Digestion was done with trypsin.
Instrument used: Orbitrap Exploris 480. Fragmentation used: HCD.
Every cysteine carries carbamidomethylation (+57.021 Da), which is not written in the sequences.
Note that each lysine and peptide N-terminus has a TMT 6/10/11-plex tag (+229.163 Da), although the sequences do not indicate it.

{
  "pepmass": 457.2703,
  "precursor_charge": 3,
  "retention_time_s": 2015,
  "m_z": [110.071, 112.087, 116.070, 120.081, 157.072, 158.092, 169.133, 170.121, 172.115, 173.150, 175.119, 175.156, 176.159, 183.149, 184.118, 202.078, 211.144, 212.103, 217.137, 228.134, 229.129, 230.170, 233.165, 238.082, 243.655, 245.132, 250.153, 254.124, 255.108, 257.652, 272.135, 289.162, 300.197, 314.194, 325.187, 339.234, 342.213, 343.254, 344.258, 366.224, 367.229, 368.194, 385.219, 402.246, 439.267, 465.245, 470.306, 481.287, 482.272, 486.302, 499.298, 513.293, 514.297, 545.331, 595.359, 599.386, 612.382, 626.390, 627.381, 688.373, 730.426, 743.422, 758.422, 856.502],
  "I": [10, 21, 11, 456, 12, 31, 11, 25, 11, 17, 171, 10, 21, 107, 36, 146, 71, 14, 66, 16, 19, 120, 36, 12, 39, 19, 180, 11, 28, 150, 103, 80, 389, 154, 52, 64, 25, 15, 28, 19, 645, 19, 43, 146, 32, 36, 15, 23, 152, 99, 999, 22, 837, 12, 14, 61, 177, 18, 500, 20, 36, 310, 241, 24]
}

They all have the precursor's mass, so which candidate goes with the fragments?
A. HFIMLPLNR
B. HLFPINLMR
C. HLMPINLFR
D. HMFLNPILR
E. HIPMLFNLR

Which one? A, HFIMLPLNR.

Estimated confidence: 99%
What each peak is: 175.119 (y1), 289.162 (y2), 402.246 (y3), 499.298 (y4), 250.153 (y4++), 612.382 (y5), 743.422 (y6), 856.502 (y7), 367.229 (b1), 184.118 (b1++), 514.297 (b2), 257.652 (b2++), 627.381 (b3), 314.194 (b3++), 758.422 (b4), 158.092 (y1-NH3), 272.135 (y2-NH3), 385.219 (y3-NH3), 481.287 (y4-H2O), 482.272 (y4-NH3), 595.359 (y5-NH3), 339.234 (a1), 486.302 (a2), 599.386 (a3), 730.426 (a4), 183.149 (internal LP-CO), 211.144 (internal LP), 217.137 (internal IM-CO), 228.134 (internal LN), 245.132 (internal IM), 325.187 (internal PLN), 110.071 (imm H), 112.087 (imm R-NH3), 120.081 (imm F), 230.170 (tag ion)